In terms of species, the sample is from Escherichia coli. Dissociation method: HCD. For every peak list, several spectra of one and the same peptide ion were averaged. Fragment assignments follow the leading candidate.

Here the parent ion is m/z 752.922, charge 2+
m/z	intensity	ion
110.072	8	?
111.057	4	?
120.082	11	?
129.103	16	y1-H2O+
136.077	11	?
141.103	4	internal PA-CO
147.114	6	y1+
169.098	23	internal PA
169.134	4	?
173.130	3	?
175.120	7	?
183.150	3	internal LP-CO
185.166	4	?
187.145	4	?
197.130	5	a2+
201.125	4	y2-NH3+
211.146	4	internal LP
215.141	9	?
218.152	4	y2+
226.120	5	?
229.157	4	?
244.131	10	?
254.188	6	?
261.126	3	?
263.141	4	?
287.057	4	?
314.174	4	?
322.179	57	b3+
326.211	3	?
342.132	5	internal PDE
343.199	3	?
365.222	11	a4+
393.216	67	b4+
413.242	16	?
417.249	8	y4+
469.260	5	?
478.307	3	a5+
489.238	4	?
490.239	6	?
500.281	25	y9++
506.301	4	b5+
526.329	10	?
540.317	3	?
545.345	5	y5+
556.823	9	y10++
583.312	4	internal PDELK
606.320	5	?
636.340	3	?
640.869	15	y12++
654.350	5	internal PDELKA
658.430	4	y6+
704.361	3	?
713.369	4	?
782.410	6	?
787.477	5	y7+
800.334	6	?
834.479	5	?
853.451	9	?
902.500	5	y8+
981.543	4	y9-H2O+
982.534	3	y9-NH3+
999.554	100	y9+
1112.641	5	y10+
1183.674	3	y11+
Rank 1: Q(pyro)LPALPDELKAQAK
Confidence: confident
Explained intensity: 68%
From protein: Sulfur acceptor protein CsdE (csdE, P0AGF2)
Protein positions: 43-56
Taxon: Escherichia coli
Residues whose order the peaks leave open: Q1-L2, A11-Q12